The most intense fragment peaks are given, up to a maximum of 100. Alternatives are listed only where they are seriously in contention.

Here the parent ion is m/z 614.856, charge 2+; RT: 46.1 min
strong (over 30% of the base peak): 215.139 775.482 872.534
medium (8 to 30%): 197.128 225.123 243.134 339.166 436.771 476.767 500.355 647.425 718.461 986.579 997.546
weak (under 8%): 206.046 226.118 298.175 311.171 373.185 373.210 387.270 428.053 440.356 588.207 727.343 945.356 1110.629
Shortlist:
#1 EINPGAFIIVR	0.99
Modified residues: none | Share of listed intensity explained: 80% | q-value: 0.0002 | Organism: Chlorobaculum tepidum | Observed mass: 1227.697 Da | Order not shown by the fragments: E1-I2, I9-R11
Labelled peaks: {"387.270": "y3", "500.355": "y4", "647.425": "y5", "718.461": "y6", "775.482": "y7", "872.534": "y8", "436.771": "y8^2", "986.579": "y9", "243.134": "b2", "225.123": "b2-H2O", "339.166": "b3-H2O", "215.139": "a2", "226.118": "int(PGA)", "373.185": "int(PGAF)"}

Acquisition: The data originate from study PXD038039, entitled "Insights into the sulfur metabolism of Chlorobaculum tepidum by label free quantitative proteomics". Species: Chlorobaculum tepidum TLS. Conditions of this sample: material: extracellular sulfur globules; time: 20 hours post incubation. The enzyme used for digestion was trypsin. The technique used to fragment the peptides was HCD.